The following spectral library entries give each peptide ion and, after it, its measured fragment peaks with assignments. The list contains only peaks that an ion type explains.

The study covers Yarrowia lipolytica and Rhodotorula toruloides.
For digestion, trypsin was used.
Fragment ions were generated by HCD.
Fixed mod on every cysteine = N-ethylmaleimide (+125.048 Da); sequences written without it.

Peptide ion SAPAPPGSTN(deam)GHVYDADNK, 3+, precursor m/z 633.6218
MZ:129.101 ab:64 id:y1-H2O
MZ:131.080 ab:113 id:y2^2
MZ:159.075 ab:69 id:b2
MZ:256.128 ab:82 id:b3
MZ:261.155 ab:209 id:y2
MZ:327.166 ab:45 id:b4
MZ:447.219 ab:67 id:y4
MZ:509.733 ab:51 id:y9^2
MZ:555.239 ab:52 id:PPGSTN(deam) internal
MZ:562.247 ab:61 id:y5
MZ:580.936 ab:42 id:y17^3
MZ:725.312 ab:109 id:y6
MZ:738.323 ab:190 id:y14^2
MZ:738.826 ab:318 id:y14^2+i
MZ:786.851 ab:581 id:y15^2
MZ:787.352 ab:999 id:y15^2+i
MZ:822.373 ab:43 id:y16^2
MZ:822.871 ab:73 id:y16^2+i
MZ:824.379 ab:58 id:y7
Confidence: strong